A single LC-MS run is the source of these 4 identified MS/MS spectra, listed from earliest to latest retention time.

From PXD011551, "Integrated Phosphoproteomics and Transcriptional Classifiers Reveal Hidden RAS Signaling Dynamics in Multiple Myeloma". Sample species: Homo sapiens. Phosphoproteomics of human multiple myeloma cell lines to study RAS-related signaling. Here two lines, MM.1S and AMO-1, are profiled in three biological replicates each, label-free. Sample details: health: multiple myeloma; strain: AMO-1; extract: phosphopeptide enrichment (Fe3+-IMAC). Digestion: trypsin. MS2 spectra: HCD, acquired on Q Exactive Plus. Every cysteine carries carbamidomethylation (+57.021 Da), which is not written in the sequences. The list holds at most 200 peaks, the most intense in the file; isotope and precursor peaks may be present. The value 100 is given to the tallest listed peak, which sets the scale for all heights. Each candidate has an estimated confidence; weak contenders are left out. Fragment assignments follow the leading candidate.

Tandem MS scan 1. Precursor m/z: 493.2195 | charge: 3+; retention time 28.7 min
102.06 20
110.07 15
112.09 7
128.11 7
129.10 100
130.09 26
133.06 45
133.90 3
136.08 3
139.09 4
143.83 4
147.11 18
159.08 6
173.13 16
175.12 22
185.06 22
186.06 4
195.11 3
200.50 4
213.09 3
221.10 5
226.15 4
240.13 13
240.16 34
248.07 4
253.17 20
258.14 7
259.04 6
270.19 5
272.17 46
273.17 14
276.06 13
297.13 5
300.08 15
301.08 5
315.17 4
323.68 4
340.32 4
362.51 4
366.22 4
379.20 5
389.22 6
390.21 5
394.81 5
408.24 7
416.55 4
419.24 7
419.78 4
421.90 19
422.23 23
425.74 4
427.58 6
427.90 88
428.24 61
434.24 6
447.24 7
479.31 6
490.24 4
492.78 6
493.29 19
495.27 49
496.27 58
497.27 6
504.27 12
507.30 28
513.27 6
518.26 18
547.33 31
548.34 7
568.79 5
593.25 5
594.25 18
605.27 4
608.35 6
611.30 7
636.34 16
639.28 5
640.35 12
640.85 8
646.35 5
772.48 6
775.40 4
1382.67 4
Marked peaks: y1 +K 147.11, y3 +NQ 389.22, y3++ 195.11, y4 +E 518.26, y5 +K 646.35, y5++ 323.68, y6 +E 775.40, b2 +IR 270.19, y1-H2O 129.10, y1-NH3 130.09, y2-NH3 258.14, y5-NH3++ 315.17, b2-NH3 253.17, b9-H2O++ 593.25, imm E 102.06, imm R-NH3 112.09
Ranking:
  IRS[Phospho]S[Phospho]VEKENQK	fairly confident, 90%
Calculated mass: 1476.6375 Da | Intensity explained: 22% | Source protein: Peptidyl-prolyl cis-trans isomerase G (PPIG, Q13427)

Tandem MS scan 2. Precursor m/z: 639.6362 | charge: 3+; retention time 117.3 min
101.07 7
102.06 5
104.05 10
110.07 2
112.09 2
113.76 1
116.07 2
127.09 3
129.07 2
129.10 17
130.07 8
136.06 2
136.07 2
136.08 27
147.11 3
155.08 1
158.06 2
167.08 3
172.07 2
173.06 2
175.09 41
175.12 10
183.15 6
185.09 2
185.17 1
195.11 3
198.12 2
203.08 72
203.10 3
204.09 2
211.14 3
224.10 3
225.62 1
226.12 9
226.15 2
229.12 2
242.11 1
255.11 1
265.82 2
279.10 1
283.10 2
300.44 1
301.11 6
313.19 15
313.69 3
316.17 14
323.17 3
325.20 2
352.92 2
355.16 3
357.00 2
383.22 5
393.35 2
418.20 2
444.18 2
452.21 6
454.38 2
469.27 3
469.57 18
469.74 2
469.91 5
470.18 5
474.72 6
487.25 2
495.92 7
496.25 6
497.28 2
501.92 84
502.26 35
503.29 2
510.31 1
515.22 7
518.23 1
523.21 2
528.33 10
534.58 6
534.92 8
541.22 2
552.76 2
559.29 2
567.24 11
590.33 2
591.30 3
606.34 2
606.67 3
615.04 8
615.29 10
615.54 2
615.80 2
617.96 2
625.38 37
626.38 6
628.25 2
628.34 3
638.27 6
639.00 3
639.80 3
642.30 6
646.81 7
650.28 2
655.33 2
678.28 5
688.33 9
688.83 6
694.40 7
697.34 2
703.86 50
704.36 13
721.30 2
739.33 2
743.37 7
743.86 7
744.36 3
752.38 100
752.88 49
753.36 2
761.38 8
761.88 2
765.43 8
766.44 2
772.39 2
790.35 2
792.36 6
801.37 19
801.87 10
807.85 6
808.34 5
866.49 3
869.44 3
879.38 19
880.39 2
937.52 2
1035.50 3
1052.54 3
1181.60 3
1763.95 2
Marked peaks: y1 +K 147.11, y4 +PRQ 528.33, y5 +P 625.38, y5++ 313.19, y6 +S[Phospho] 792.36, y9 +ATA 1035.50, y14++ 801.37, y14+++ 534.58, b2 +MA 203.08, b3 +L 316.17, y1-H2O 129.10, y4-H2O 510.31, y6-H3PO4 694.40, y7-H3PO4 765.43, y7-H3PO4++ 383.22, y8-H3PO4 866.49, y9-H3PO4 937.52, y9-H3PO4++ 469.27, y10-H3PO4 1052.54, y10-NH3++ 567.24, y11-H3PO4 1181.60, y11-H3PO4++ 591.30, y12-H3PO4++ 655.33, y13-H3PO4++ 703.86, y14-H3PO4++ 752.38, a2 175.09, int LP-CO 183.15, int PP 195.11, int PQ-CO 198.12, int LP 211.14, int PQ 226.12, int PPQ 323.17, int PQE 355.16, int PPQE 452.21, int PQED 470.18, imm Q 101.07, imm E 102.06, imm M 104.05, imm R-NH3 112.09, b2 13C 204.09, y5++ 13C 313.69, y14+++ 13C 534.92, y5 13C 626.38, y13-H3PO4++ 13C 704.36, y14-H3PO4++ 13C 752.88, y7-H3PO4 13C 766.44, y14++ 13C 801.87
Ranking:
  MALPPQEDATAS[Phospho]PPRQK	confident, 99%
Calculated mass: 1915.8863 Da | Intensity explained: 57% | Source protein: Serine/arginine repetitive matrix protein 2 (SRRM2, Q9UQ35)

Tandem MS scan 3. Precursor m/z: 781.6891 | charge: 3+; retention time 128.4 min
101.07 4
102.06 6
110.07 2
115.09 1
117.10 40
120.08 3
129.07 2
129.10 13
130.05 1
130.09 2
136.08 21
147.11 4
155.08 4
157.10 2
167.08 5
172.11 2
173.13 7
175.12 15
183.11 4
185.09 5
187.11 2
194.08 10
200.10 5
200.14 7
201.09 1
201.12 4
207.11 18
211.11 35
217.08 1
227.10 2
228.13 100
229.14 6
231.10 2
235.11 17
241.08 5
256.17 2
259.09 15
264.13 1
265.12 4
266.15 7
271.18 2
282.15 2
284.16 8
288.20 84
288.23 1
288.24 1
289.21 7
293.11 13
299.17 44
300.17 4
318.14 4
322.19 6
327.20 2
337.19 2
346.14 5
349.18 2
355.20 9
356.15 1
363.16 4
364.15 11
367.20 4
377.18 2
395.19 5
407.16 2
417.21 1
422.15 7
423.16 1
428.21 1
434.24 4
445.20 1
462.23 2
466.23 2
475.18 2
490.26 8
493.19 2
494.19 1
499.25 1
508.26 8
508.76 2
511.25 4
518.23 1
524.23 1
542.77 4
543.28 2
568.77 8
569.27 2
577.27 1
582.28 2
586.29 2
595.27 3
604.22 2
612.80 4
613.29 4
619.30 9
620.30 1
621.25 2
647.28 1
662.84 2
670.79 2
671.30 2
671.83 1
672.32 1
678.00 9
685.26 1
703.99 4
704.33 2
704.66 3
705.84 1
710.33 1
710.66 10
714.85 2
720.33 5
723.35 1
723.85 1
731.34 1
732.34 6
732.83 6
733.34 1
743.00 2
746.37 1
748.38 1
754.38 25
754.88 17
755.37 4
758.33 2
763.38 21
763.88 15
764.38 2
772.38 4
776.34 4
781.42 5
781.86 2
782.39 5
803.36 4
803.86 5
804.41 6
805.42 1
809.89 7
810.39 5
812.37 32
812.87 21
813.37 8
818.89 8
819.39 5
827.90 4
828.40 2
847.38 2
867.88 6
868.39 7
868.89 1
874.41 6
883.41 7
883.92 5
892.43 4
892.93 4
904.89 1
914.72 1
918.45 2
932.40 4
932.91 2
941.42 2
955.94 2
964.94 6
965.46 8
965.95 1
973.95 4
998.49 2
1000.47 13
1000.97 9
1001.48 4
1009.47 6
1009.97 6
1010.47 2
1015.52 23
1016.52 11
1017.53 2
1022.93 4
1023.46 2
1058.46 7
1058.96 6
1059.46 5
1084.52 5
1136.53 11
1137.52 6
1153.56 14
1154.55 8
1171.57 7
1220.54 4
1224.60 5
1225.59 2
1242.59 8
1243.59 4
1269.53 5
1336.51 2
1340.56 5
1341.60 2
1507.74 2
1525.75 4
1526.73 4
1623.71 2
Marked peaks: y1 +R 175.12, y2 +L 288.20, y4 +SD 490.26, y5 +E 619.30, y7 +GK 804.41, y9 +PN 1015.52, y9++ 508.26, y12++ +ASS[Phospho] 670.79, y15++ +PSV 812.37, y17++ +EE 941.42, y19++ +AY 1058.46, b2 +VQ 228.13, b3 +A 299.17, b4 +Y 462.23, b6 +EE 720.33, y9-NH3 998.49, y9-H2O++ 499.25, y10-H3PO4++ 542.77, y11-H3PO4 1171.57, y11-H3PO4++ 586.29, y12-H3PO4 1242.59, y14-H3PO4++ 714.85, y15-H3PO4 1525.75, y15-H3PO4++ 763.38, y15-H2O++ 803.36, y15-NH3++ 803.86, y16-H3PO4++ 827.90, y16-H2O++ 867.88, y17-H3PO4++ 892.43, y18-H3PO4++ 973.95, y19-H3PO4++ 1009.47, b2-NH3 211.11, b3-NH3 282.15, b4-NH3 445.20, a2 200.14, a3 271.18, a4 434.24, int PS-CO 157.10, int PS-H2O 167.08, int QA-CO 172.11, int PS 185.09, int SV 187.11, int QA 200.10, int AY-CO 207.11, int ES 217.08, int EP 227.10, int EE-CO 231.10, int AY 235.11, int EE-H2O 241.08, int EE 259.09, int YE-CO 265.12, int PSV-H2O 266.15, int PSV 284.16, int YE 293.11, int AYE-H2O 346.14, int PSVA 355.20, int EEP 356.15, int QAY 363.16, int AYE 364.15, int YEE 422.15, imm Q 101.07, imm E 102.06, imm Y 136.08, b2 13C 229.14, y2 13C 289.21, b3 13C 300.17, int YEE 13C 423.16, y9++ 13C 508.76, y10-H3PO4++ 13C 543.28, y5 13C 620.30, y12++ 13C 671.30, y15-H3PO4++ 13C 763.88, y15-H3PO4++ 13C2 764.38, y7 13C 805.42, y15++ 13C 812.87, y15++ 13C2 813.37, y16-H3PO4++ 13C 828.40, y16-H2O++ 13C 868.39, y16-H2O++ 13C2 868.89, y17-H3PO4++ 13C 892.93, y19-H3PO4++ 13C 1009.97, y19-H3PO4++ 13C2 1010.47, y9 13C 1016.52, y9 13C2 1017.53, y19++ 13C 1058.96, y19++ 13C2 1059.46, y12-H3PO4 13C 1243.59
Ranking:
  VQAYEEPSVASS[Phospho]PNGKESDLR	confident, 98%
Calculated mass: 2342.0427 Da | Intensity explained: 62% | Source protein: Ribonucleases P/MRP protein subunit POP1 (POP1, Q99575)

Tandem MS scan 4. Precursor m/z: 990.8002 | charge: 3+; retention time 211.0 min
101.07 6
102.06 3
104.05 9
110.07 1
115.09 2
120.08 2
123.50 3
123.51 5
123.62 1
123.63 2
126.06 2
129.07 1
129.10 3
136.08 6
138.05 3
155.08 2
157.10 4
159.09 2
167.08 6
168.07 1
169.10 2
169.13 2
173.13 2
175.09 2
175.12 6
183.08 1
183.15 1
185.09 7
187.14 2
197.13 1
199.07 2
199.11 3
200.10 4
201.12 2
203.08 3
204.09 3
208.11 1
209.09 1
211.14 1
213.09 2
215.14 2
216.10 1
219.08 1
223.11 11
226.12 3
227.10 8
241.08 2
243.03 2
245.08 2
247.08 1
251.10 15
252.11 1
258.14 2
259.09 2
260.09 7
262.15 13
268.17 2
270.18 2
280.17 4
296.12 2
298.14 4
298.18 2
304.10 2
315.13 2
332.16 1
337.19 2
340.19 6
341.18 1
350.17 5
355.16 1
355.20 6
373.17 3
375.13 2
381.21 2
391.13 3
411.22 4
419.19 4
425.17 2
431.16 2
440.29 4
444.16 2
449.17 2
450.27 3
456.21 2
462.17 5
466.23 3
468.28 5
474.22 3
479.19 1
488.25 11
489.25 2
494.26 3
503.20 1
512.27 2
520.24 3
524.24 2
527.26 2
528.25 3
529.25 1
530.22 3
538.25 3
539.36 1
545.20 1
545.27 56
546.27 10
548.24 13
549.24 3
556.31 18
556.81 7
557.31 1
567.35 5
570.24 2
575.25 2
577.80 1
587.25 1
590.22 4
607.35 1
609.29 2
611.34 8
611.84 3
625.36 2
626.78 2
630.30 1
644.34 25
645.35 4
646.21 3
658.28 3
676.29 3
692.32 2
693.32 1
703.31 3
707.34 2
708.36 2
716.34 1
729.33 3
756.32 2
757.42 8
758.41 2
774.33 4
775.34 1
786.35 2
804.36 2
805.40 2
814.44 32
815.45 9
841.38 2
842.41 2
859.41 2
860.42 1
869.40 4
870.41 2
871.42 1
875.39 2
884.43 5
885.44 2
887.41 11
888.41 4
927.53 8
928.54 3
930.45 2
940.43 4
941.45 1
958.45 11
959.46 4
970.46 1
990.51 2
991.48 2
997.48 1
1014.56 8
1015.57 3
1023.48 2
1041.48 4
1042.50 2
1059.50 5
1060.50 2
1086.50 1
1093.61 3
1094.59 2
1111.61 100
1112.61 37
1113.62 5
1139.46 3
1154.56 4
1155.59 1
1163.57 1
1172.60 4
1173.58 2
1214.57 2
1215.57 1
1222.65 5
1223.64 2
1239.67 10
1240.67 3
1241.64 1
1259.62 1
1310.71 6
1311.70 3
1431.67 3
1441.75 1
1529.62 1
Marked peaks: y1 +R 175.12, y2 +S 262.15, y4 +PE 488.25, y5 +G 545.27, y6 +V 644.34, y7 +L 757.42, y8 +G 814.44, y9 +L 927.53, y10 +S 1014.56, y11 +P 1111.61, y11++ 556.31, y12 +Q 1239.67, y13 +A 1310.71, y14 +M 1441.75, b2 +SY 251.10, b3 +V 350.17, b5 +S[Phospho]E 646.21, y5-H2O 527.26, y5-NH3 528.25, y11-H2O 1093.61, y11-NH3 1094.59, y12-NH3 1222.65, y12-H2O++ 611.34, y17-NH3++ 842.41, b3-H2O 332.16, b4-H3PO4 419.19, b5-H3PO4 548.24, b7-H3PO4 774.33, b8-H3PO4 887.41, b9-H3PO4 958.45, b10-H3PO4 1059.50, b10-H2O 1139.46, b12-H3PO4 1259.62, b14-H3PO4 1431.67, a2 223.11, int VG-CO 129.10, int GP 155.08, int VG 157.10, int PS-H2O 167.08, int LS-CO 173.13, int MA-CO 175.09, int PS 185.09, int TL-CO 187.14, int TL-H2O 197.13, int EP-CO 199.11, int AQ 200.10, int LS 201.12, int MA 203.08, int EP-H2O 209.09, int TL 215.14, int DM-CO 219.08, int QP 226.12, int EP 227.10, int DM 247.08, int LSG 258.14, int SGD 260.09, int GLV 270.18, int PSL-H2O 280.17, int PSL 298.18, int GDM 304.10, int PEL 340.19, int PSLG 355.20, int LSGD 373.17, int GDMA 375.13, int SGDM 391.13, int PELA 411.22, int PSLGL 468.28, int PELAT 512.27, int PSLGLV 567.35, imm Q 101.07, imm E 102.06, imm M 104.05, imm Y 136.08, b2 13C 252.11, y4 13C 489.25, y5-NH3 13C 529.25, y5 13C 546.27, b5-H3PO4 13C 549.24, y11++ 13C 556.81, y11++ 13C2 557.31, y12-H2O++ 13C 611.84, b7-H3PO4 13C 775.34, y8 13C 815.45, b8-H3PO4 13C 888.41, y9 13C 928.54, b9-H3PO4 13C 959.46, y10 13C 1015.57, b10-H3PO4 13C 1060.50, y11 13C 1112.61, y11 13C2 1113.62, y12 13C 1240.67
Ranking:
  SYVS[Phospho]EPELATLSGDMAQPSLGLVGPESR	confident, 98%
Calculated mass: 2969.3729 Da | Intensity explained: 74% | Source protein: Pleckstrin homology domain-containing family A member 7 (PLEKHA7, Q6IQ23)